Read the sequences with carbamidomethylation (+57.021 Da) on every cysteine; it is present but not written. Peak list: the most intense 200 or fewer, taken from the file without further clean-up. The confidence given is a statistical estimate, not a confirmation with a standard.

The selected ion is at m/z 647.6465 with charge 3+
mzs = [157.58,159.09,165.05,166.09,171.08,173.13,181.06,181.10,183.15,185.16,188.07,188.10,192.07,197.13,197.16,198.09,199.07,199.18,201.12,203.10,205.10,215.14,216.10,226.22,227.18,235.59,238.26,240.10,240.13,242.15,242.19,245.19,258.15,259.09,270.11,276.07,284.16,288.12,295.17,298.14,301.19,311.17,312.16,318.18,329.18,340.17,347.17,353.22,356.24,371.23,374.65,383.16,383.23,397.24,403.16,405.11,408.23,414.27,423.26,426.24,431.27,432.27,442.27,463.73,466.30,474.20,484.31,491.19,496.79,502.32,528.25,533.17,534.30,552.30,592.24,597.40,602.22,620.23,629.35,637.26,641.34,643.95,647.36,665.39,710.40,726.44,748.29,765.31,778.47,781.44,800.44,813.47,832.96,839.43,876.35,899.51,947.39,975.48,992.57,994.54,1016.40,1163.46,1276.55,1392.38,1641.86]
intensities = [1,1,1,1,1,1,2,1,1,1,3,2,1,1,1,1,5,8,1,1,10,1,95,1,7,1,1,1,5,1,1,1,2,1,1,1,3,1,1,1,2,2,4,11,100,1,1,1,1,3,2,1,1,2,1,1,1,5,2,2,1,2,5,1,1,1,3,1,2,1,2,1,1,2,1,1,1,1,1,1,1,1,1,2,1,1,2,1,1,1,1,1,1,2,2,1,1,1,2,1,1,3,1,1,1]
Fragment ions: 166.09 [b3 2+]; 295.17 [y2]; 374.65 [b6 2+]; 423.26 [y3]; 474.20 [b8 2+]; 491.19 [b4]; 534.30 [y4-H2O]; 552.30 [y4]; 592.24 [a5]; 602.22 [b5-H2O]; 620.23 [b5]; 665.39 [y5]; 748.29 [b6]; 778.47 [y6]; 876.35 [b7]; 947.39 [b8]; 994.54 [y8]; 1016.40 [b9-H2O]; 1163.46 [b10]; 1276.55 [b11]
Assignment: SKDCEQQASEIIEKLY (very likely)
Precursor mass error: -1.0 ppm
Explained intensity: 7%
Backbone bonds with an ion: 11 of 15

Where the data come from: Sample from Caenorhabditis elegans. Sample conditions: strain: syp-4::ha(ie29); gfp::cosa-1(meIs8); genotype: HA-tagged SYP-4, GFP-tagged COSA-1; material: meiotic nuclei from germline; time: young adult (48 hours after L1); medium: peptone-enriched nematode growth medium with E. coli OP50; treatment: bait: anti-HA antibody (SYP-4::HA); extract: anti-HA immunoprecipitation, in-gel digestion. The proteins underwent chymotrypsin digestion.